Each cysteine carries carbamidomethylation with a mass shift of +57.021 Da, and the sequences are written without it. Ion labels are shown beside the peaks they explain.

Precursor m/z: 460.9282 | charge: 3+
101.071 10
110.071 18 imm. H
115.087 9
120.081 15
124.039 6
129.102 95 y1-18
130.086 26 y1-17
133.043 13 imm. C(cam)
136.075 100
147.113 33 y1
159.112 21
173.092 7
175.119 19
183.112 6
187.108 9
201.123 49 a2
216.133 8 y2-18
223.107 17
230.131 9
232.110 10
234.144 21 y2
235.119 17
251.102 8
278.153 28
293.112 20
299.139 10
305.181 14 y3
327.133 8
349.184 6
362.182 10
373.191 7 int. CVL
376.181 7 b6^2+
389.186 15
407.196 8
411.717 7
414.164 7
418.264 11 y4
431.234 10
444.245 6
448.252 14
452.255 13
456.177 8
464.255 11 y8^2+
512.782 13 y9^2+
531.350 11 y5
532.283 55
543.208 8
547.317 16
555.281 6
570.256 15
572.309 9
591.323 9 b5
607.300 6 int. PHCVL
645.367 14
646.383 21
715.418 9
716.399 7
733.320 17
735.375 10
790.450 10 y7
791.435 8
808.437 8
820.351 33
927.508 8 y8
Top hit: DLKPHCVLLASK
Chance of being right: 99%
Modified residues: only the fixed ones | Elemental formula: C61H105N17O17S | Mass error: +2.4 ppm | Share of listed intensity explained: 36% | Bond coverage: 9 of 11 | Protein match: CASK (MEDL_45082, A0A8S3TFD3) | Residues: 189-200 | Taxon: Mytilus edulis | Neutral mass: 1379.763 Da | Residues whose order the peaks leave open: D1-K3

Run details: The biological material was derived from Mytilus edulis. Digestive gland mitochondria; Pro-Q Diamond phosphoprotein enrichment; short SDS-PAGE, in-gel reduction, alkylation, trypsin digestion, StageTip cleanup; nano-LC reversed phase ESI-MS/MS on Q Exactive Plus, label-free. Sample conditions: material: digestive gland mitochondria; extract: phosphoprotein enrichment; treatment: hypoxia-reoxygenation (10 min anoxia, 15 min reoxygenation). The proteins had been digested by trypsin.